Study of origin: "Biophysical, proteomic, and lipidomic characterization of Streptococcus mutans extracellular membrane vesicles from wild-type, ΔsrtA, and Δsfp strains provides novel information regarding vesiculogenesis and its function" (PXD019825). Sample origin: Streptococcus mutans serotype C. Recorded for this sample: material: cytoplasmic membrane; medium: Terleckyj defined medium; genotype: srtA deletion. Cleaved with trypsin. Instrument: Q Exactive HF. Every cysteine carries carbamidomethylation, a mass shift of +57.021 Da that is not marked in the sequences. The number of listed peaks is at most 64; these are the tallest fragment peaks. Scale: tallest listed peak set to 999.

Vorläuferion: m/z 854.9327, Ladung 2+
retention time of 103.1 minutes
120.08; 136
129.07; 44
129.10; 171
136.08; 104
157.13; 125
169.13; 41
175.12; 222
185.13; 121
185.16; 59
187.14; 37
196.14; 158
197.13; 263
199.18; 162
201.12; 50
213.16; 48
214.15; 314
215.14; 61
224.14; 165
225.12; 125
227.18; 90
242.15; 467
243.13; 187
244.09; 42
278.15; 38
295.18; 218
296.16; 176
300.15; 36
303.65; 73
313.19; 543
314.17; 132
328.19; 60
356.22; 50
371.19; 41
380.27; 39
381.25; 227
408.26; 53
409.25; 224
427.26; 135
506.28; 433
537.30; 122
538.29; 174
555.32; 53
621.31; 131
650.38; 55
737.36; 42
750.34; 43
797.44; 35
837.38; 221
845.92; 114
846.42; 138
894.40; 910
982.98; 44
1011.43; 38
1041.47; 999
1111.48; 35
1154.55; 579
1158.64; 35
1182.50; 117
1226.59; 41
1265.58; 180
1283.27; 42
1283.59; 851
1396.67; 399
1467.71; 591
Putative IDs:
1) QLAIELFGSEDSMIR	very high, 99%
Molecular formula: C74H121N19O25S
Theoretical neutral mass: 1707.8502 Da
Share of listed intensity explained: 81%
Backbone bonds with an ion: 11 of 14
Taxon: Streptococcus mutans
Peak annotations: 120.08 -> imm(F), 157.13 -> internal-LA-28, 175.12 -> y1, 185.13 -> internal-LA, 214.15 -> a2, 215.14 -> internal-IE-28, 224.14 -> b2-18, 225.12 -> b2-17, 242.15 -> b2, 243.13 -> internal-IE, 295.18 -> b3-18, 296.16 -> b3-17, 313.19 -> b3, 314.17 -> internal-AIE, 356.22 -> internal-IEL, 408.26 -> b4-18, 409.25 -> b4-17, 427.26 -> internal-LAIE, 506.28 -> y4, 537.30 -> b5-18, 538.29 -> b5-17, 555.32 -> b5, 621.31 -> y5, 650.38 -> b6-18, 750.34 -> y6, 837.38 -> y7, 845.92 -> precursor-18^2, 846.42 -> precursor-17^2, 894.40 -> y8, 1041.47 -> y9, 1154.55 -> y10, 1265.58 -> y11-18, 1283.59 -> y11, 1396.67 -> y12, 1467.71 -> y13